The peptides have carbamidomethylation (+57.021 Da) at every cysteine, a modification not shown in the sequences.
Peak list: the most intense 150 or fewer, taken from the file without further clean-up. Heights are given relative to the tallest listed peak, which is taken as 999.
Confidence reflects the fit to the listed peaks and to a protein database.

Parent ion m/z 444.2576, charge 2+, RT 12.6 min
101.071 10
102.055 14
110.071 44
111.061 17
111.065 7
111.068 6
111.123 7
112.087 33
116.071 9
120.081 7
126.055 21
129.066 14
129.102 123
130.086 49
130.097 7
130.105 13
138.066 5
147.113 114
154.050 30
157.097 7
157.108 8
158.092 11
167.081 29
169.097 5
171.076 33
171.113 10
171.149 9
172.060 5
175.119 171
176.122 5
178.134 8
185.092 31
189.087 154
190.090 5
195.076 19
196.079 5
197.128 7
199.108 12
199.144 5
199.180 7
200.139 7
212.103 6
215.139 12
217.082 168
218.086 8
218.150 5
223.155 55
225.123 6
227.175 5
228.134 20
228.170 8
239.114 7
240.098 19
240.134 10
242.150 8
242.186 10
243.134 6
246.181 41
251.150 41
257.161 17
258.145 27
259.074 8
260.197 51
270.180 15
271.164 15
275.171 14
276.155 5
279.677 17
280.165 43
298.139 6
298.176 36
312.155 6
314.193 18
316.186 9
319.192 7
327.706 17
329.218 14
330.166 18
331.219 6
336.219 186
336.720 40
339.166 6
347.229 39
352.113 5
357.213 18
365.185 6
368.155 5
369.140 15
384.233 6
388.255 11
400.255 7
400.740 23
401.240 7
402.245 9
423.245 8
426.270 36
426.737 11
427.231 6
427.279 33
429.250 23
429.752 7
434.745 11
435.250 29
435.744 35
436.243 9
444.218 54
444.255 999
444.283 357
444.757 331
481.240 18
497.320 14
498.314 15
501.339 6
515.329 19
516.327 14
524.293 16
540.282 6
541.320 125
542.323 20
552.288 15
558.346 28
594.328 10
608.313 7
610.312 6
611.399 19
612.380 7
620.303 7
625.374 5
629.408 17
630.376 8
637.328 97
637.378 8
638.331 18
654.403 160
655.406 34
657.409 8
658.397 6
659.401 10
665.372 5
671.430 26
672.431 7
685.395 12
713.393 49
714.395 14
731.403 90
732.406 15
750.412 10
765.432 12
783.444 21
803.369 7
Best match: SELNLRR 0.80 / anything else 0.20
Observed mass: 886.501 Da
Interpreted peaks:
| m/z | ion |
|---|---|
| 102.055 | immonium E |
| 112.087 | immonium R-NH3 |
| 157.108 | y1-H2O+ |
| 158.092 | y1-NH3+ |
| 175.119 | y1+ |
| 176.122 | y1+ iso1 |
| 189.087 | a2+ |
| 190.090 | a2+ iso1 |
| 200.139 | internal LN-CO |
| 215.139 | internal EL-CO |
| 217.082 | b2+ |
| 218.086 | b2+ iso1 |
| 225.123 | internal EL-H2O |
| 228.134 | internal LN |
| 243.134 | internal EL |
| 271.164 | y4-NH3++ |
| 279.677 | y4++ |
| 312.155 | b3-H2O+ |
| 314.193 | y2-NH3+ |
| 327.706 | y5-NH3++ |
| 330.166 | b3+ |
| 331.219 | y2+ |
| 336.219 | y5++ |
| 336.720 | y5++ iso1 |
| 384.233 | internal NLR |
| 400.740 | y6++ |
| 401.240 | y6++ iso1 |
| 435.250 | prec-H2O++ |
| 435.744 | prec-NH3++ |
| 436.243 | prec-NH3++ iso1 |
| 444.255 | prec++ |
| 444.757 | prec++ iso1 |
| 497.320 | internal LNLR |
| 541.320 | y4-NH3+ |
| 542.323 | y4-NH3+ iso1 |
| 558.346 | y4+ |
| 654.403 | y5-NH3+ |
| 655.406 | y5-NH3+ iso1 |
| 671.430 | y5+ |
| 672.431 | y5+ iso1 |
| 685.395 | a6+ |
| 713.393 | b6+ |
| 714.395 | b6+ iso1 |
| 783.444 | y6-NH3+ |

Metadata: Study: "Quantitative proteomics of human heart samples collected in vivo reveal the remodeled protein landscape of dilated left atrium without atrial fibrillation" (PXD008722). The sample material stems from Homo sapiens. Sample details: material: right atrium biopsy; clinical group: mitral valve regurgitation; fraction: 10. Protease for the digest: trypsin. MS2 spectra: HCD, acquired on Q Exactive.